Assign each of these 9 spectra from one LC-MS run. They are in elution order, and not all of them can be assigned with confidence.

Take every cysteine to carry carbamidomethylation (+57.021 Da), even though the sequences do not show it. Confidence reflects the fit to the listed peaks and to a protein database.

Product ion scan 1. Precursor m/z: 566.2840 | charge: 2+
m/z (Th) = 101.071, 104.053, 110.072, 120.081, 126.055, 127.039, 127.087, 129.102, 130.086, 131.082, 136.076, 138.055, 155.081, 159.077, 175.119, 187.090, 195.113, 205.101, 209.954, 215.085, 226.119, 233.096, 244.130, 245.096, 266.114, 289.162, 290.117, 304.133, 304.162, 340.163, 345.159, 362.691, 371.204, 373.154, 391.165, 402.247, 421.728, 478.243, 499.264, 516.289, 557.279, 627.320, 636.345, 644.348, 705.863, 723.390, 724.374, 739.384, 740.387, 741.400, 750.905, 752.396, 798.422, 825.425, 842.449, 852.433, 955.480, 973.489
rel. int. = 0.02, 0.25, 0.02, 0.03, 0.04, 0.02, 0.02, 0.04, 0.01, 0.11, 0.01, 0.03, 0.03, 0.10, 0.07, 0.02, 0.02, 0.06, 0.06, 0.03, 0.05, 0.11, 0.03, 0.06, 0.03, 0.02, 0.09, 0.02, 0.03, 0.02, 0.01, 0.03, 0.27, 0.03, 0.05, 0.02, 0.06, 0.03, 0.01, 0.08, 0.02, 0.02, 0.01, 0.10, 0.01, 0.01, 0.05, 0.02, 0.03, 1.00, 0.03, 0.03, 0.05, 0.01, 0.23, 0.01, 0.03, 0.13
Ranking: {"SAMTPQNLNR": "99%"}
PTMs: none | Calculated monoisotopic mass: 1130.5502 Da | Intensity explained: 81% | Protein: Keratin, type II cuticular Hb4 (KRT84, Q9NSB2) | Neutral mass: 1130.553 Da
Matched peaks: 175.12 y1; 289.16 y2; 402.25 y3; 516.29 y4; 644.35 y5; 741.40 y6; 371.20 y6(2+); 842.45 y7; 421.73 y7(2+); 973.49 y8; 159.08 b2; 290.12 b3; 391.17 b4; 499.26 y4-17; 627.32 y5-17; 724.37 y6-17; 362.69 y6-17(2+); 825.43 y7-17; 955.48 y8-18; 478.24 y8-18(2+); 373.15 b4-18; 131.08 a2; 557.28 precursor-18(2+); 205.10 MT-28 internal; 215.09 MT-18 internal; 226.12 PQ internal; 233.10 MT internal; 304.13 AMT internal; 340.16 PQN internal; 101.07 Q immonium; 104.05 M immonium

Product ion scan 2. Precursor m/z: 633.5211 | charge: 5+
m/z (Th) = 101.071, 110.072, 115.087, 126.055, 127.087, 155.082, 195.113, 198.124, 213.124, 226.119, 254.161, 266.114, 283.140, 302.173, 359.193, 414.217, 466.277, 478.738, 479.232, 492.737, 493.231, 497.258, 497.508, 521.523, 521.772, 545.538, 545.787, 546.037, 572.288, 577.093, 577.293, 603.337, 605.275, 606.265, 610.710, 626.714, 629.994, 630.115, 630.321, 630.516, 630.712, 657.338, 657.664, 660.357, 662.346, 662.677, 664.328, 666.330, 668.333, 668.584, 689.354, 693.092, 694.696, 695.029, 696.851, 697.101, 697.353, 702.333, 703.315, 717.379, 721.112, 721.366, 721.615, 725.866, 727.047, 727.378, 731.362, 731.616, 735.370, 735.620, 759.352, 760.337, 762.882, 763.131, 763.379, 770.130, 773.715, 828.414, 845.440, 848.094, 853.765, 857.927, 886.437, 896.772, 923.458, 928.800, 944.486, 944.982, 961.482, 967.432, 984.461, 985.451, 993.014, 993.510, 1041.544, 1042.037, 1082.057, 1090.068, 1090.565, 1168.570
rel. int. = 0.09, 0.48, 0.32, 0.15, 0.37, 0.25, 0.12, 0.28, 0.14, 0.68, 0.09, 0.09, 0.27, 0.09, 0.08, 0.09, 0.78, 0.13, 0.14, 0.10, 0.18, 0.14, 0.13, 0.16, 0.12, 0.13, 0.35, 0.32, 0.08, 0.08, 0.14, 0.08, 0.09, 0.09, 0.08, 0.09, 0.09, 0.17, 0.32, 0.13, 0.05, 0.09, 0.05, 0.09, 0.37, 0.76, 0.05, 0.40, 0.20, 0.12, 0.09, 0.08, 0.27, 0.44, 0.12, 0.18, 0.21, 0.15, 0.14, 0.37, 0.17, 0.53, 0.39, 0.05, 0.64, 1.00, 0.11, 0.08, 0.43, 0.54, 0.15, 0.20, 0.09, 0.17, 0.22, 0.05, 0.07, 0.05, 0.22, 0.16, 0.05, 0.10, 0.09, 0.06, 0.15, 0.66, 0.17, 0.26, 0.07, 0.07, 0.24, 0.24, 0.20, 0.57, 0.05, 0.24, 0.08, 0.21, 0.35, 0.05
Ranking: {"PQGPPQQGGHPPPPQGRPQGPPQ(deam)QGGHPRPP": "45%", "PQGPPQQGGHPPPPQGRPQ(deam)GPPQQGGHPRPP": "20%", "PQGPPQQGGHPPPPQ(deam)GRPQGPPQQGGHPRPP": "20%", "PQGPPQQ(deam)GGHPPPPQGRPQGPPQQGGHPRPP": "5%"}
The peaks do not settle the modification site.
Protein: Salivary acidic proline-rich phosphoprotein 1/2 (PRH1, P02810) | Neutral mass: 3162.569 Da
Matched peaks, taking the likeliest candidate: 213.12 y2; 466.28 y4; 603.34 y5; 302.17 y5(2+); 660.36 y6; 717.38 y7; 359.19 y7(2+); 845.44 y8; 725.87 y14(2+); 944.98 y18(2+); 630.32 y18(3+); 993.51 y19(2+); 662.68 y19(3+); 1042.04 y20(2+); 695.03 y20(3+); 1090.57 y21(2+); 727.38 y21(3+); 853.77 y25(3+); 928.80 y27(3+); 577.09 y28(5+); 226.12 b2; 283.14 b3; 984.46 b10; 492.74 b10(2+); 773.72 b23(3+); 195.11 y2-18; 828.41 y8-17; 479.23 y9-17(2+); 1082.06 y21-17(2+); 266.11 b3-17; 967.43 b10-17; 961.48 b19-17(2+); 198.12 a2; 630.12 precursor-17(5+); 127.09 GP-28 internal; 155.08 GP internal; 254.16 RP internal; 606.27 PQ(deam)QGGH internal; 101.07 Q immonium; 110.07 H immonium; 577.29 y28(5+) 13C

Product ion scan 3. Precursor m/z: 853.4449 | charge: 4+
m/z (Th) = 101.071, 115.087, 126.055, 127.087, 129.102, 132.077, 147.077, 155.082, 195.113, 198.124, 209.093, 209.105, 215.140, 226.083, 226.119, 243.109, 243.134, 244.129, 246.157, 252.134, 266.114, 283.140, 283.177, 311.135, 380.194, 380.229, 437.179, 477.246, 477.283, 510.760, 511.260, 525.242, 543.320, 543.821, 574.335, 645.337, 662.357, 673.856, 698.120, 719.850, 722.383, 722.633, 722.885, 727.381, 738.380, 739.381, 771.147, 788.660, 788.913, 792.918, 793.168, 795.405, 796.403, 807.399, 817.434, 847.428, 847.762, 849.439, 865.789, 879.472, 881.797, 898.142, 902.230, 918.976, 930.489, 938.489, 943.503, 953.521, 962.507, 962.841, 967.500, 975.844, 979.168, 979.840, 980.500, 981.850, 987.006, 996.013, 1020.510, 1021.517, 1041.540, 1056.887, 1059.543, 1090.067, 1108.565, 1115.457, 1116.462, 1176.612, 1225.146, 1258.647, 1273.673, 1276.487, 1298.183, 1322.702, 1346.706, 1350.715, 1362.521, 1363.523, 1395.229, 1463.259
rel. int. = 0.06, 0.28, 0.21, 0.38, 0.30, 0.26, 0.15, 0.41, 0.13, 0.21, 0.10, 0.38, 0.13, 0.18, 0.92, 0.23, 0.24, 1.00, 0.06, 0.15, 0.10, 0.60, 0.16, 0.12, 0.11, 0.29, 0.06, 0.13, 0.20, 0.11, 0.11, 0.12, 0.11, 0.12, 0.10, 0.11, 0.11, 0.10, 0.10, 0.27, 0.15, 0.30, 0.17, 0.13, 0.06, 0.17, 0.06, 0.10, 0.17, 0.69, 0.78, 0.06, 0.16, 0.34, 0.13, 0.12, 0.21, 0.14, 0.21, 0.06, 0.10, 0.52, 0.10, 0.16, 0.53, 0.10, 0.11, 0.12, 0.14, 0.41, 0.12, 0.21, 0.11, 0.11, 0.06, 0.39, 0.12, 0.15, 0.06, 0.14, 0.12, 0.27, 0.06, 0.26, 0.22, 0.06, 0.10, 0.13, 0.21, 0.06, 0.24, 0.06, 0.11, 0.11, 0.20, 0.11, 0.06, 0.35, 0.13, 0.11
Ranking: {"QGGN(deam)KPQGPPPPGKPQGPPPQGDKSRSPRSPPGK": "40%", "Q(deam)GGNKPQGPPPPGKPQGPPPQGDKSRSPRSPPGK": "35%", "QGGNKPQGPPPPGKPQGPPPQGDKSRSPRSPPGK as its M+1 isotope": "10%", "QGGNKPQ(deam)GPPPPGKPQGPPPQGDKSRSPRSPPGK": "5%"}
Neutral mass: 3409.750 Da
Matched peaks, taking the likeliest candidate: 243.13 y5(2+); 987.01 y19(2+); 1176.61 y23(2+); 1225.15 y24(2+); 1273.67 y25(2+); 849.44 y25(3+); 881.80 y26(3+); 1350.72 y27(2+); 943.50 y28(3+); 1463.26 y29(2+); 975.84 y29(3+); 1056.89 y31(3+); 792.92 y31(4+); 243.11 b3; 1059.54 b11; 129.10 y1-18; 380.23 y4-18; 788.91 y15-17(2+); 226.08 b3-17; 283.14 b6-18(2+); 662.36 b14-18(2+); 1041.54 b22-18(2+); 101.07 a1; 793.17 y31(4+) 13C

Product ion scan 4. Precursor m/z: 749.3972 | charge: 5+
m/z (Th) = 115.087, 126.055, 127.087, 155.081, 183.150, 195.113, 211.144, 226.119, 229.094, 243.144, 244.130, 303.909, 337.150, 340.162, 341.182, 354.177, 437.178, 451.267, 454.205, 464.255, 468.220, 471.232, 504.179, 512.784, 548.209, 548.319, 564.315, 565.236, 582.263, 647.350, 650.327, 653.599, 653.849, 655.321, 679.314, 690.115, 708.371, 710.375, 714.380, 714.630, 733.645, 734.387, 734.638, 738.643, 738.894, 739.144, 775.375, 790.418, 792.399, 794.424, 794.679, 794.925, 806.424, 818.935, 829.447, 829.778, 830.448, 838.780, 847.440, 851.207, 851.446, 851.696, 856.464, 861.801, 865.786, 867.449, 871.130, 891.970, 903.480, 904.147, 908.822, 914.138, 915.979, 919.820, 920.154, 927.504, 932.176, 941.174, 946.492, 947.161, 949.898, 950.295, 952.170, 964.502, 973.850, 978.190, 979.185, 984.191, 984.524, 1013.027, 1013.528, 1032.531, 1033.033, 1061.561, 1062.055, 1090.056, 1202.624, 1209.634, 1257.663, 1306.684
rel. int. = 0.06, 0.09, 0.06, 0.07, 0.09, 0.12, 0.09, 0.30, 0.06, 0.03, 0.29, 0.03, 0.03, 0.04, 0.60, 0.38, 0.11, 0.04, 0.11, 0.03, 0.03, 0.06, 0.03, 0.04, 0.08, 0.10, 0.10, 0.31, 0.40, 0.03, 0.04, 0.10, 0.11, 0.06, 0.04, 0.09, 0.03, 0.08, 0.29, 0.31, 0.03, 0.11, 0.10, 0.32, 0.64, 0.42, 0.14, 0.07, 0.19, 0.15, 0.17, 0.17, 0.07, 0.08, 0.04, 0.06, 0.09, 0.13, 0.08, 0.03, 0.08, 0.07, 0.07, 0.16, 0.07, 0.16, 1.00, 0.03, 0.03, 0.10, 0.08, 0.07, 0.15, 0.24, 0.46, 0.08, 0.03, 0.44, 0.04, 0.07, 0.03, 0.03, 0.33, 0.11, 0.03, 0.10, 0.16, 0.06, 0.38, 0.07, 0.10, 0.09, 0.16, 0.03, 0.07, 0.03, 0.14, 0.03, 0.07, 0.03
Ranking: {"GGNPQQPLPPPAGKPQGPPPPPQGGRPHRPPQGQPPQ": "90%"}
PTMs: none | Calculated monoisotopic mass: 3741.9353 Da | Intensity explained: 42% | Protein: Basic salivary proline-rich protein 3 (PRB3, Q04118) | Neutral mass: 3741.950 Da
Matched peaks: 244.13 y2; 341.18 y3; 867.45 y16(2+); 915.98 y17(2+); 964.50 y18(2+); 1013.03 y19(2+); 1061.56 y20(2+); 1202.62 y23(2+); 919.82 y27(3+); 952.17 y28(3+); 984.52 y29(3+); 229.09 b3; 454.21 b5; 582.26 b6; 679.31 b7; 792.40 b8; 226.12 y2-18; 437.18 b5-17; 565.24 b6-17; 775.38 b8-17; 710.38 b15-17(2+); 851.45 b18-17(2+); 340.16 NPQ internal; 354.18 PQQ internal; 451.27 PPAGK internal; 468.22 NPQQ internal; 548.32 PPPAGK internal; 564.32 PQQPL internal; 920.15 y27(3+) 13C; 1013.53 y19(2+) 13C; 1062.06 y20(2+) 13C

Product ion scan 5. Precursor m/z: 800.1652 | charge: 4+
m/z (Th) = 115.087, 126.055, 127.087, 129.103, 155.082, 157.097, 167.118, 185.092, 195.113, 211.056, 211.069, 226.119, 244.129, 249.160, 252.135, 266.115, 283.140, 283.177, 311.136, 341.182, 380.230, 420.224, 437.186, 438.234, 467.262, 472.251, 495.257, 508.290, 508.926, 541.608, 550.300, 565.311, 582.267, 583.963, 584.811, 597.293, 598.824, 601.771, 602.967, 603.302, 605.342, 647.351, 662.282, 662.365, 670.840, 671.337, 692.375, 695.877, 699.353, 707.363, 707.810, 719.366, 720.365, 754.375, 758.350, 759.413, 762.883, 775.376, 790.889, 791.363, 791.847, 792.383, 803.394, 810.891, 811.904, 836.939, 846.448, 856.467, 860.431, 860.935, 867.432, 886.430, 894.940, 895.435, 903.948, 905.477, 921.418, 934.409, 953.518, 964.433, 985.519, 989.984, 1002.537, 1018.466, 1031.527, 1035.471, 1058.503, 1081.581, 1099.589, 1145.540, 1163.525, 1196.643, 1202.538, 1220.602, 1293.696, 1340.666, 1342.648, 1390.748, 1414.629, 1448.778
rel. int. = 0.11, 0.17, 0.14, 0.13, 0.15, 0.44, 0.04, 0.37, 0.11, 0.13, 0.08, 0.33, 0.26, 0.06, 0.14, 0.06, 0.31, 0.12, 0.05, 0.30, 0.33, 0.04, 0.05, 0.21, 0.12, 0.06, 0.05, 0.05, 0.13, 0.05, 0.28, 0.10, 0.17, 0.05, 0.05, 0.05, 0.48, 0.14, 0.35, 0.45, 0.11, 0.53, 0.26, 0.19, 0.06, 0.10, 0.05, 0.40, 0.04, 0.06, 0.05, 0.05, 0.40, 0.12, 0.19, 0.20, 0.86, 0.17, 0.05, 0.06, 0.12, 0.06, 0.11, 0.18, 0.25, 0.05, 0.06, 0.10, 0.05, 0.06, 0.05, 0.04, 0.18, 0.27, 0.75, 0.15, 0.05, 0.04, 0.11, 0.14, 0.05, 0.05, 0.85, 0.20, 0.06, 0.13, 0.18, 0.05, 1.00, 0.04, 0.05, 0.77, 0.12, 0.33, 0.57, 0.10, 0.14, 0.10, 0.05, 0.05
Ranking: {"SPPGKPQGPPPQGGNQPQGPPPPPGKPQGPPPQ as its M+1 isotope": "90%"}
PTMs: none | Calculated monoisotopic mass: 3195.6214 Da | Intensity explained: 65% | Neutral mass: 3196.632 Da (M+1 peak)
Matched peaks: 244.13 y2; 341.18 y3; 438.23 y4; 495.26 y5; 720.37 y7; 905.48 y9; 1002.54 y10; 1099.59 y11; 550.30 y11(2+); 1196.64 y12; 598.82 y12(2+); 1293.70 y13; 647.35 y13(2+); 1390.75 y14; 695.88 y14(2+); 836.94 y17(2+); 185.09 b2; 467.26 b5; 692.38 b7; 846.45 b9; 472.25 b10(2+); 584.81 b12(2+); 762.88 b16(2+); 903.95 b19(2+); 226.12 y2-18; 420.22 y4-18; 985.52 y10-17; 754.38 b16-17(2+); 894.94 b19-18(2+); 895.44 b19-17(2+); 157.10 a2; 127.09 PG-28 internal; 155.08 PG internal; 167.12 PP-28 internal; 195.11 PP internal; 252.14 PPG internal; 283.14 PQG internal; 283.18 PGK internal; 380.23 PPGK internal; 508.29 PGKPQ internal; 565.31 PGKPQG internal; 582.27 PQGGNQ internal; 605.34 PPGKPQ internal

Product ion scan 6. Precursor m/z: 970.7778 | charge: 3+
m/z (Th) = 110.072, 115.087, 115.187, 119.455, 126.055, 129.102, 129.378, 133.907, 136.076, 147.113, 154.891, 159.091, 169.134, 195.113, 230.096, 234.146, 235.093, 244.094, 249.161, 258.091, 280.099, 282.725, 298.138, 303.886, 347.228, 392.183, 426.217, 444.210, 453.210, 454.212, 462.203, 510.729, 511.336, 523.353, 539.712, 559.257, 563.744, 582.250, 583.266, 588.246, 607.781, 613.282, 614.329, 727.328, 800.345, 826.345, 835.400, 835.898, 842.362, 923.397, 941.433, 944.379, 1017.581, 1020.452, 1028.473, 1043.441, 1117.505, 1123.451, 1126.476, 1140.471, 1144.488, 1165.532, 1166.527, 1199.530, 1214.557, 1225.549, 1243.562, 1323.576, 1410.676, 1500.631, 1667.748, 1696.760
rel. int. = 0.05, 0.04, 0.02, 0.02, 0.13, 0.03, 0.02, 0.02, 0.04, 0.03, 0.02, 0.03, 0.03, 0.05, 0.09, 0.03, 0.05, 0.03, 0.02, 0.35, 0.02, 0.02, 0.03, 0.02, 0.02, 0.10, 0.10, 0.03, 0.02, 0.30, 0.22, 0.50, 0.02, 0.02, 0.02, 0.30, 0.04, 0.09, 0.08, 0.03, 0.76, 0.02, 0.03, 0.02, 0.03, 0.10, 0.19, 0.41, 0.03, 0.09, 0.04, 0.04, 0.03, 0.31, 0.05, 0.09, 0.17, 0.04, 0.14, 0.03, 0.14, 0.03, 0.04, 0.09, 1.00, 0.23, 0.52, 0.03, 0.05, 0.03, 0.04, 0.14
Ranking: {"HYTNPSQ(deam)DVTVPCPVPPPPPCCHPR": "55%", "HYTN(deam)PSQDVTVPCPVPPPPPCCHPR": "35%"}
The peaks do not settle the modification site.
Neutral mass: 2909.312 Da
Matched peaks, taking the likeliest candidate: 826.35 y6; 923.40 y7; 462.20 y7(2+); 1020.45 y8; 510.73 y8(2+); 1117.51 y9; 559.26 y9(2+); 1214.56 y10; 607.78 y10(2+); 1410.68 y12; 1667.75 y14; 613.28 b5; 944.38 b8; 1043.44 b9; 1144.49 b10; 1243.56 b11; 1500.63 b13; 1696.76 b15; 298.14 b5-18(2+); 1126.48 b10-18; 563.74 b10-18(2+); 1225.55 b11-18; 1323.58 b12-17; 195.11 PP internal; 230.10 PC-28 internal; 258.09 PC internal; 454.21 VPCP internal; 110.07 H immonium; 136.08 Y immonium

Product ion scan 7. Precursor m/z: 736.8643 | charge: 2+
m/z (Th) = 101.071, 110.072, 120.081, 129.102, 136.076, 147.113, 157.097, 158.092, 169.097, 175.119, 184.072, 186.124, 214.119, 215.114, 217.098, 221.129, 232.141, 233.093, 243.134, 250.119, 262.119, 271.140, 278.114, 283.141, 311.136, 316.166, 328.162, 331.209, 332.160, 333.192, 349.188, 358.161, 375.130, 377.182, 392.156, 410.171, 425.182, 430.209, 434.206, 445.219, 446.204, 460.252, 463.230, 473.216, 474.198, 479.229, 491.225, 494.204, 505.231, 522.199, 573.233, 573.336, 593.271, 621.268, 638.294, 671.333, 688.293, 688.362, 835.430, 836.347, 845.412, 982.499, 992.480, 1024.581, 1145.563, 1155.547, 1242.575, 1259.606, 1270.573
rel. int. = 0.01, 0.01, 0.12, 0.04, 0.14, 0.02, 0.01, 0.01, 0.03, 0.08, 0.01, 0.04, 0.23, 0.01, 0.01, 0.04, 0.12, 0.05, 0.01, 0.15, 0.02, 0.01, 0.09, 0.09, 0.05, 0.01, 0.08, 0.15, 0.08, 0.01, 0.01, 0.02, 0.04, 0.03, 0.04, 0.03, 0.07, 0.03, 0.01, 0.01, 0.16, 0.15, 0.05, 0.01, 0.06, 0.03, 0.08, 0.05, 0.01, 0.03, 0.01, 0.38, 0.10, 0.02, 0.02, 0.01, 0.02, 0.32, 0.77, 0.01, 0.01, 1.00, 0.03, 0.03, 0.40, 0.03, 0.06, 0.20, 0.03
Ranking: {"GGVNYFFDIEVGR": "99%"}
PTMs: none | Calculated monoisotopic mass: 1471.7096 Da | Intensity explained: 83% | Protein: Cystatin-SA (CST2, P09228) | Neutral mass: 1471.714 Da
Matched peaks: 175.12 y1; 232.14 y2; 331.21 y3; 460.25 y4; 573.34 y5; 688.36 y6; 835.43 y7; 982.50 y8; 1145.56 y9; 1259.61 y10; 214.12 b3; 328.16 b4; 491.23 b5; 638.29 b6; 158.09 y1-17; 215.11 y2-17; 671.33 y6-17; 1242.58 y10-17; 311.14 b4-17; 473.22 b5-18; 474.20 b5-17; 621.27 b6-17; 186.12 a3; 463.23 a5; 129.10 GV-28 internal; 157.10 GV internal; 243.13 IE internal; 250.12 NY-28 internal; 271.14 GVN internal; 278.11 NY internal; 358.16 DIE internal; 377.18 VNY internal; 410.17 FFD internal; 425.18 NYF internal; 434.21 GVNY internal; 505.23 FDIE internal; 573.23 YFFD internal; 120.08 F immonium; 136.08 Y immonium

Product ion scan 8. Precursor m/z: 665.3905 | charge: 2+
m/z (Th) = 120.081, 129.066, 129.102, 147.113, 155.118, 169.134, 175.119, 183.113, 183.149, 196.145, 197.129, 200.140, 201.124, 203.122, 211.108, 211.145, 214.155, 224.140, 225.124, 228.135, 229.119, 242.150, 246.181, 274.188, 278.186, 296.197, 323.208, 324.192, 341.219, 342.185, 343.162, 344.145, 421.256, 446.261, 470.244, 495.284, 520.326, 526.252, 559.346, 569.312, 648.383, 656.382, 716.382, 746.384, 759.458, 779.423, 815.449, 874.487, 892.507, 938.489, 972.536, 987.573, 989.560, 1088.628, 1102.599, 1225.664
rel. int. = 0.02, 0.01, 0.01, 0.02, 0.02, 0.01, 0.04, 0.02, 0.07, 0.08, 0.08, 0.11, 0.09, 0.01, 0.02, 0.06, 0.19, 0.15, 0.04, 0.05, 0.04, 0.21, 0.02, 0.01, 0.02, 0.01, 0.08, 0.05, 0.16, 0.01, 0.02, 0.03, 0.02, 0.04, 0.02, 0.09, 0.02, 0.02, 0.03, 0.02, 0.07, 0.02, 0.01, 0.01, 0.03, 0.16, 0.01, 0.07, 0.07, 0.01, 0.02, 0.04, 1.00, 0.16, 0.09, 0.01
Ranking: {"QLVPLMQVFVR": "99%"}
PTMs: none | Calculated monoisotopic mass: 1328.7639 Da | Intensity explained: 80% | Protein: Mucin-5B (MUC5B, Q9HC84) | Neutral mass: 1328.766 Da
Matched peaks: 175.12 y1; 274.19 y2; 421.26 y3; 520.33 y4; 648.38 y5; 779.42 y6; 892.51 y7; 989.56 y8; 495.28 y8(2+); 1088.63 y9; 242.15 b2; 341.22 b3; 972.54 y8-17; 224.14 b2-18; 225.12 b2-17; 323.21 b3-18; 324.19 b3-17; 214.16 a2; 656.38 precursor-18(2+); 169.13 VP-28 internal; 183.15 PL-28 internal; 197.13 VP internal; 200.14 QV-28 internal; 211.15 PL internal; 228.14 QV internal; 342.19 PLM internal; 470.24 PLMQ internal; 569.31 PLMQV internal; 716.38 PLMQVF internal; 120.08 F immonium

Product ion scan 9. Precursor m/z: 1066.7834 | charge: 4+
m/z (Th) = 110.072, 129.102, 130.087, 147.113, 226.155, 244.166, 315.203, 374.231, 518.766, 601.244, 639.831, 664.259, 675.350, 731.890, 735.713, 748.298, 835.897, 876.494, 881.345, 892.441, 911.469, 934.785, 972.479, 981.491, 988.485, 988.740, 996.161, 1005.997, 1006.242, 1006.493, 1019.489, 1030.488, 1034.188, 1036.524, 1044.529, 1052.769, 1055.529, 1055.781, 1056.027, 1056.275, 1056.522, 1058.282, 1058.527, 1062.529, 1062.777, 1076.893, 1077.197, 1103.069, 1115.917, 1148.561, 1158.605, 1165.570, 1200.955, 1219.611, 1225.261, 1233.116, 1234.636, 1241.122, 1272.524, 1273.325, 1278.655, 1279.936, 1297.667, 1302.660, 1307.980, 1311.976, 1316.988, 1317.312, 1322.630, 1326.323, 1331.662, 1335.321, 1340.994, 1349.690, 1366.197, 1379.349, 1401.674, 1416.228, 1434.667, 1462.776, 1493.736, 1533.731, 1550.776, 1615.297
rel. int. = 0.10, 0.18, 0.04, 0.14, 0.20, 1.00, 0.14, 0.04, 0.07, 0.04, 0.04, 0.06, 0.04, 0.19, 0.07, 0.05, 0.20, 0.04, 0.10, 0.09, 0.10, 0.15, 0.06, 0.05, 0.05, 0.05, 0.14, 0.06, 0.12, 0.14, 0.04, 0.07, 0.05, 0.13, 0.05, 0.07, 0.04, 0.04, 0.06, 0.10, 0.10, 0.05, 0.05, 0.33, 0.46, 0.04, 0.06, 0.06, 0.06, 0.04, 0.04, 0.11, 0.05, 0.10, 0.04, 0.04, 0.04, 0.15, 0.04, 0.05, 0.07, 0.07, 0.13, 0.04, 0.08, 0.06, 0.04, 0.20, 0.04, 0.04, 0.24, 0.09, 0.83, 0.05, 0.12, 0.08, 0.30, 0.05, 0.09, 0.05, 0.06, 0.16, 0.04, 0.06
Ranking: {"(pyro)-QYSSNTQQGRTSIVHLFEWRWVDIALECERYLAPK": "99%"}
PTMs: cyclisation to pyroglutamate on the N-terminus | Calculated monoisotopic mass: 4263.0960 Da | Intensity explained: 70% | Neutral mass: 4263.104 Da
Matched peaks: 147.11 y1; 244.17 y2; 315.20 y3; 374.23 y6(2+); 876.49 y7; 1036.52 y8; 518.77 y8(2+); 1165.57 y9; 1278.66 y10; 639.83 y10(2+); 1349.69 y11; 675.35 y11(2+); 1462.78 y12; 731.89 y12(2+); 1103.07 y17(2+); 735.71 y17(3+); 1241.12 y19(2+); 1297.67 y20(2+); 1366.20 y21(2+); 1200.96 y29(3+); 1234.64 y30(3+); 664.26 b6; 1434.67 b13; 1533.73 b14; 835.90 b15(2+); 892.44 b16(2+); 1030.49 b18(2+); 1401.67 b23(2+); 934.79 b23(3+); 972.48 b24(3+); 1493.74 b25(2+); 996.16 b25(3+); 1225.26 b30(3+); 1317.31 b32(3+); 1340.99 b33(3+); 129.10 y1-18; 130.09 y1-17; 226.16 y2-18; 1062.53 precursor-17(4+); 110.07 H immonium; 1062.78 precursor-17(4+) 13C

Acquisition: Sample from Homo sapiens. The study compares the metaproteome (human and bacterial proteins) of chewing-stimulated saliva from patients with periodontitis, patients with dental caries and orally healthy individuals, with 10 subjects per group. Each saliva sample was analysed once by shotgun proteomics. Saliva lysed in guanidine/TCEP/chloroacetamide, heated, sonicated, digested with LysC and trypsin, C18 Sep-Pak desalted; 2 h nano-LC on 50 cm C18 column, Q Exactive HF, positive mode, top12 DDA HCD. The sample: material: stimulated saliva; extract: LysC and trypsin digest; method: nano-LC C18 reversed phase, Q Exactive HF, top12 DDA HCD. Peptides were fragmented with HCD.